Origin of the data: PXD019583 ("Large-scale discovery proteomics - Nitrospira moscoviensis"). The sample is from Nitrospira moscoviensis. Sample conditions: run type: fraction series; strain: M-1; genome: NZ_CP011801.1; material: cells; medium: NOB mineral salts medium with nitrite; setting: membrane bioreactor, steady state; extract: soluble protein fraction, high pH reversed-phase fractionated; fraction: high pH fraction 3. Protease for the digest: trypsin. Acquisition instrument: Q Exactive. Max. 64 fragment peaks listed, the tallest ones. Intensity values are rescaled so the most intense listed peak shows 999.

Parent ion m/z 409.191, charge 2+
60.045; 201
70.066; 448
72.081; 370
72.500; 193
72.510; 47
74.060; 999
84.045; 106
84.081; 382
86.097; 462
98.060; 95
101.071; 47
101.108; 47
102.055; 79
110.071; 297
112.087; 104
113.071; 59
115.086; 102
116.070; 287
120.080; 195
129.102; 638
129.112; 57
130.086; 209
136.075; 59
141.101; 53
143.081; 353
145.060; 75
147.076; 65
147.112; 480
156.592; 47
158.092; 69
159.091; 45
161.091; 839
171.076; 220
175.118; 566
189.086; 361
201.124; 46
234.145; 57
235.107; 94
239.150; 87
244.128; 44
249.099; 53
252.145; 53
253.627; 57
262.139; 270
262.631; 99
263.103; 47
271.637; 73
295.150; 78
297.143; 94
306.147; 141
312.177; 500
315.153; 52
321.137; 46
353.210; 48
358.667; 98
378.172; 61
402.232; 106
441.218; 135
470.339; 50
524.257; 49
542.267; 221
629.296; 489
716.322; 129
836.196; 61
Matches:
#1 TSSTEHR (prob. 99%)
Matched intensity: 50% | Cleavages seen: 6 of 6 | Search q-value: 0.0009 | Observed mass: 816.367 Da | Residues the ladder does not order: none
Peak annotations:
imm(S): 60.045
a1: 74.060
imm(E-H2O): 84.045
imm(E): 102.055
imm(H): 110.071
imm(R-NH3): 112.087
imm(R): 129.112
y1-NH3: 158.092
a2: 161.091
b2-H2O: 171.076
y1: 175.118
b2: 189.086
y4-H2O^2: 262.631
y4^2: 271.637
y2-NH3: 295.150
y5-H2O^2: 306.147
y2: 312.177
y5^2: 315.153
y6^2: 358.667
y3: 441.218
y4-H2O: 524.257
y4: 542.267
y5: 629.296
y6: 716.322